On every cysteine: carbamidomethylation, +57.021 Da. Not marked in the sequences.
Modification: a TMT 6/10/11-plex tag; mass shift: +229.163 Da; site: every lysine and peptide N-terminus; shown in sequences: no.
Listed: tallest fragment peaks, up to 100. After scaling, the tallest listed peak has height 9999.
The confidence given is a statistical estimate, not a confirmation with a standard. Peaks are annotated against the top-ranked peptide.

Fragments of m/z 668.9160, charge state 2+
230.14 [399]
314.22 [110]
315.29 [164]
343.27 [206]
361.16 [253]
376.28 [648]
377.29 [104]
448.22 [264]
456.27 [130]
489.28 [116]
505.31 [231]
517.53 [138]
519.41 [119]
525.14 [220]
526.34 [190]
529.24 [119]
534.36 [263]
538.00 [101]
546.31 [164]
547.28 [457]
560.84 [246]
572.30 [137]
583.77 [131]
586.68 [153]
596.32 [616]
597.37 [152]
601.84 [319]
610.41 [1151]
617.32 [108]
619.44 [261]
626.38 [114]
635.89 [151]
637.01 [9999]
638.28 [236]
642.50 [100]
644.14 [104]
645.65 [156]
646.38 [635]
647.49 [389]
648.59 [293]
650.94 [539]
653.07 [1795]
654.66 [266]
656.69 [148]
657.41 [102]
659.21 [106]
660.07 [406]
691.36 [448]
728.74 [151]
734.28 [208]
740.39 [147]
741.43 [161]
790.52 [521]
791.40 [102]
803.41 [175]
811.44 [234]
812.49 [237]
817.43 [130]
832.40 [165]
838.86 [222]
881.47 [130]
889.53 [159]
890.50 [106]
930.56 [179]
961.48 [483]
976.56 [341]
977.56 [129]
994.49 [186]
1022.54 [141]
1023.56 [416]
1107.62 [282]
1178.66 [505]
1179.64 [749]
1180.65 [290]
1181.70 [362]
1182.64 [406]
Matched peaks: y1 +K = 376.28; y3 +SA = 534.36; b1 +I = 343.27; b7 = 961.48; y7-H2O = 976.56; p-H2O++ = 660.07; y1 iso1 = 377.29
Candidate sequences:
1. ILM[Oxidation]SLSAK [0.90]
Mods: oxidation on M3; Calculated monoisotopic mass: 1335.8202 Da; Precursor error: -2.0 ppm; Explained intensity: 8%; Bond coverage: 3 of 7; Neutral mass: 1335.817 Da; Order not fixed by the main ion series: L2-L5, S6-A7

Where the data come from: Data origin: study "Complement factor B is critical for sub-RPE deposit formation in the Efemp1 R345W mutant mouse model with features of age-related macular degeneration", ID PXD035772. The analysed material came from Mus musculus. Proteins were subjected to digestion with trypsin. For these measurements the instrument was Orbitrap Fusion Lumos and fragmentation was done by CID. Low-resolution MS/MS; allow 0.5 m/z on fragment masses.